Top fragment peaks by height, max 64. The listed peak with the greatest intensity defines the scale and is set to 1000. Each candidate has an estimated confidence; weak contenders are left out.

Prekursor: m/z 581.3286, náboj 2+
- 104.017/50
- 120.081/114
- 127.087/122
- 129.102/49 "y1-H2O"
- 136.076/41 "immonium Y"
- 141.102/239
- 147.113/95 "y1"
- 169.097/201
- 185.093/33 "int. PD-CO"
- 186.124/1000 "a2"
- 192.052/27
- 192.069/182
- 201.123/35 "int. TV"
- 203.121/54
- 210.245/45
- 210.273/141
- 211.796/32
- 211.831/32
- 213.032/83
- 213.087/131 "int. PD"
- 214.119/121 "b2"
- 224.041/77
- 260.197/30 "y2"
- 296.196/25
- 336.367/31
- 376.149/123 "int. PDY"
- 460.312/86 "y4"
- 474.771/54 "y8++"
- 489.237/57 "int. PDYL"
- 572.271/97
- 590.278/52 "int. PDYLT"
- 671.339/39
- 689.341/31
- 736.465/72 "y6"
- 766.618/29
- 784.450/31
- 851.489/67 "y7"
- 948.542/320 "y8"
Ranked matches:
1) NVPDYLTVLK, probability 99%
Modifications: none; Elemental formula: C54H88N12O16; Precursor mass error: -1.3 ppm; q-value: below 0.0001; From protein: Demethylmenaquinone methyltransferase (menG, P31113); Taxon: Bacillus subtilis; Measured neutral mass: 1160.643 Da; Order not fixed by the main ion series: N1-V2, Y5-L6, T7-V8

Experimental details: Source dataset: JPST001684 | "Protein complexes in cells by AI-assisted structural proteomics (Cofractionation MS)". Source species: Bacillus subtilis subsp. subtilis str. 168. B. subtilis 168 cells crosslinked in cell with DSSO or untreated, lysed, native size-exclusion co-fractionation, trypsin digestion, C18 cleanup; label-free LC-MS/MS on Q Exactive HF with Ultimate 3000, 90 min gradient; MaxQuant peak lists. The protease used was trypsin.